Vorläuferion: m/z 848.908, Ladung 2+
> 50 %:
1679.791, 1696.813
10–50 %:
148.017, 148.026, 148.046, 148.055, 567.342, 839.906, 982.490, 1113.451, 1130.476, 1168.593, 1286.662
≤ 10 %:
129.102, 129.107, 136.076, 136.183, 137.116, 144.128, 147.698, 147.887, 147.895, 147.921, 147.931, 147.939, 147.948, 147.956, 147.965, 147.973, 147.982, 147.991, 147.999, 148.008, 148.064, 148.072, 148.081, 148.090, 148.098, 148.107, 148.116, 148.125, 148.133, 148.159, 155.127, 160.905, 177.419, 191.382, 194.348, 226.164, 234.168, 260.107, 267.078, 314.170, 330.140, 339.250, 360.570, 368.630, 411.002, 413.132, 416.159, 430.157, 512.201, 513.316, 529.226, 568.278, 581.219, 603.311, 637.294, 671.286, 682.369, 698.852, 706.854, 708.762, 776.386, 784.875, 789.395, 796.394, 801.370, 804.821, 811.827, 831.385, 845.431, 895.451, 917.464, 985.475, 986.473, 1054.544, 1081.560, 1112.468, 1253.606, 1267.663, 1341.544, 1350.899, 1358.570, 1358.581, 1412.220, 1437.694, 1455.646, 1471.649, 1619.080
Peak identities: 136.076 -> imm Y; 137.116 -> y1-H2O; 155.127 -> y1; 226.164 -> y2; 339.250 -> y3; 413.132 -> b4-NH3; 416.159 -> int(HYD); 430.157 -> b4; 512.201 -> b5-NH3; 529.226 -> b5; 567.342 -> y5; 682.369 -> y6; 698.852 -> y12 2+; 784.875 -> y14 2+; 839.906 -> p-H2O 2+; 845.431 -> y7; 982.490 -> y8; 1081.560 -> y9; 1112.468 -> b10-H2O; 1113.451 -> b10-NH3; 1130.476 -> b10; 1168.593 -> y10; 1267.663 -> y11; 1341.544 -> b12-NH3; 1358.570 -> b12; 1471.649 -> b13; 1696.813 -> p
Proposed peptides:
1) QGDEVSVHYDPMIAK[+8.0142] [0.99]
Monoisotopic mass: 1695.8018 Da
Matched intensity: 47%
Bond coverage: 12 of 14
Organism: Homo sapiens
Stretches of unproven order: G2-D3, P11-M12

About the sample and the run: The analysed material came from Homo sapiens. Conditions of this sample: strain: Jurkat T cells with heavy-labelled Raji B cells; material: PD-1-OST affinity-purified complexes from cell lysate; extract: Strep-Tactin affinity purification. Proteins were subjected to digestion with trypsin. Acquisition instrument: Orbitrap Fusion Lumos. Peaks come from MaxQuant's processed lists, in which most multiply charged fragments are given as 1+.